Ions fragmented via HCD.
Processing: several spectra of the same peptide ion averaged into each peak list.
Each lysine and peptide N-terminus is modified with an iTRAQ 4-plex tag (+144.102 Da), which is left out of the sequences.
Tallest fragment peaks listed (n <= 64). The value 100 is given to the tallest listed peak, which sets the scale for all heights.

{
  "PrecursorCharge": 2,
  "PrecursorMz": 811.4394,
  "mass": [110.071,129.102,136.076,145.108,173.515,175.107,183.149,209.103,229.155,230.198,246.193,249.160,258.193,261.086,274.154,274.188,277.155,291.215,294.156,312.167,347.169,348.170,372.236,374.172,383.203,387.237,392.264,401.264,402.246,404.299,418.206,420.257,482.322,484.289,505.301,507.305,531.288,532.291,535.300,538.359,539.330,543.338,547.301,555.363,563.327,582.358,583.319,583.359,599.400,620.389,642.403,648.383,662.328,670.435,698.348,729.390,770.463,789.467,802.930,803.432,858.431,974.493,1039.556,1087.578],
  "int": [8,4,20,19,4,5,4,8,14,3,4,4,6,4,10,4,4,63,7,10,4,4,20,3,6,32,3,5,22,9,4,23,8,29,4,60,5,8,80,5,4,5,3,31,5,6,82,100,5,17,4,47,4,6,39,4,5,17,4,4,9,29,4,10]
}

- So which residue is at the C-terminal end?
  The residue is lysine (K).

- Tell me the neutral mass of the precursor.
  By the relation M = (m/z − 1.00728) × 2, M is 1620.864 Da.

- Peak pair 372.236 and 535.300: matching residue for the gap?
  Gap of 163.064 observed, consistent with residue mass 163.063 for tyrosine (Y).

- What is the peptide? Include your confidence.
  INYLYLDYEK
Est. probability: 99%

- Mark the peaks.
  583.319: y3
535.300: b3
291.215: y1
507.305: a3
648.383: b4
698.348: y4
974.493: y6
420.257: y2
402.246: y2-H2O
372.236: b2
136.076: imm. Y
145.108: whole tag
620.389: a4
1087.578: y7
258.193: b1
1039.556: b7
803.432: p-NH3^2 M+1
277.155: internal YL
274.188: y1-NH3
249.160: internal YL-CO
802.930: p-NH3^2
230.198: a1